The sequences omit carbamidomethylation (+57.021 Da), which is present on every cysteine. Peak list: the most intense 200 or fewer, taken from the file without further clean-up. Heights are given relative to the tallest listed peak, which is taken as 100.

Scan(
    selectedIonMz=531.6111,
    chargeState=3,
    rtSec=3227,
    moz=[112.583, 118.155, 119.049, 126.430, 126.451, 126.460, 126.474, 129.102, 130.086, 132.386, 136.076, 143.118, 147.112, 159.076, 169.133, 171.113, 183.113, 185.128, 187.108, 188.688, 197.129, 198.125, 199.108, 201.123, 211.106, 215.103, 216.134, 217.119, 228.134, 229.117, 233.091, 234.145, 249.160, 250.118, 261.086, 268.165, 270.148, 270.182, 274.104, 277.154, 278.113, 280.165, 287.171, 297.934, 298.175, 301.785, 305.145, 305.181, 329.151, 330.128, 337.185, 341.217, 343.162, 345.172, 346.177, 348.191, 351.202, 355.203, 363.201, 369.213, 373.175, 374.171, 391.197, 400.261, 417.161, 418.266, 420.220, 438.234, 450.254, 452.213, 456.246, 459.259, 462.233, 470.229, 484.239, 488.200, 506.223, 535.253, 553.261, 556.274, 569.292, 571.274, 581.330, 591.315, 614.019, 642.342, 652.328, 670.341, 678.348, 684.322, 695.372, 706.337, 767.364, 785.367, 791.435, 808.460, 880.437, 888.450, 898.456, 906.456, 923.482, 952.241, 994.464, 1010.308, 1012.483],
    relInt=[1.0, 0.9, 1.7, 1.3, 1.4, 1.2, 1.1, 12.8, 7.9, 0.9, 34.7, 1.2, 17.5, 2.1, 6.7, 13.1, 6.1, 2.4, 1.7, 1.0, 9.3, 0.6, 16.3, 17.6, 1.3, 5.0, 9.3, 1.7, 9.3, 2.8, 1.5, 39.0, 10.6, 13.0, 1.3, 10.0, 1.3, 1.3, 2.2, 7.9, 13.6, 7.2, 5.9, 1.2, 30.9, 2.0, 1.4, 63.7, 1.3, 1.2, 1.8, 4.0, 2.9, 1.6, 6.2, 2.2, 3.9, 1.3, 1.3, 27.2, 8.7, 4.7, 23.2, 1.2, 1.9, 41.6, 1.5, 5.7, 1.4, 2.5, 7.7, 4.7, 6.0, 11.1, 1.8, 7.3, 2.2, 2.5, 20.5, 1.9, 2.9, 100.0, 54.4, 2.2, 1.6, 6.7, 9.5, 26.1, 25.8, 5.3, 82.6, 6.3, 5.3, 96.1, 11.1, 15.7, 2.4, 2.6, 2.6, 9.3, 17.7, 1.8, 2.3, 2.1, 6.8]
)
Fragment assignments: 147.11 y1 +K, 234.15 y2 +S, 305.18 y3 +A, 418.27 y4 +I, 581.33 y5 +Y, 695.37 y6 +N, 348.19 y6^2, 808.46 y7 +L, 923.48 y8 +D, 569.29 y10^2 +DV, 199.11 b2 +TP, 298.18 b3 +V, 369.21 b4 +A, 456.25 b5 +S, 571.27 b6 +D, 670.34 b7 +V, 785.37 b8 +D, 898.46 b9 +L, 129.10 y1-H2O, 130.09 y1-NH3, 216.13 y2-H2O, 217.12 y2-NH3, 287.17 y3-H2O, 201.12 y4-NH3^2, 678.35 y6-NH3, 791.44 y7-NH3, 906.46 y8-NH3, 280.17 b3-H2O, 351.20 b4-H2O, 438.23 b5-H2O, 553.26 b6-H2O, 652.33 b7-H2O, 767.36 b8-H2O, 880.44 b9-H2O, 171.11 a2, 270.18 a3, 341.22 a4, 642.34 a7, 159.08 internal AS, 169.13 internal PV-CO, 185.13 internal IA, 187.11 internal DV-CO, 197.13 internal PV, 215.10 internal DV, 228.13 internal LN, 229.12 internal DL, 249.16 internal YI-CO, 250.12 internal NY-CO, 268.17 internal PVA, 274.10 internal ASD, 277.15 internal YI, 278.11 internal NY, 330.13 internal DVD, 343.16 internal DLN, 373.18 internal VASD, 391.20 internal LNY, 417.16 internal SDVD, 462.23 internal NYIA, 506.22 internal DLNY, 136.08 imm. Y
Potential peptides: {"TPVASDVDLNYIASK": "98%"}
Modifications: none | Chemical formula: C70H113N17O25 | Theoretical neutral mass: 1591.8094 Da | Error: +1.3 ppm | Intensity explained: 90% | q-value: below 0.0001 | Species: Sordaria macrospora | Observed mass: 1591.811 Da | Residues whose order the peaks leave open: T1-P2

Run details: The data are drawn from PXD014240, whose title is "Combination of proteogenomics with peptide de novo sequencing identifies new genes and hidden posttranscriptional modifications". The biological material was derived from Sordaria macrospora. Sample details: strain: R19027 (wild type); genotype: wild type; genome: PRJNA391581; material: mycelium; time: 7 days; medium: BMM liquid medium; method: trypsin digestion, pH 8. Digested with trypsin.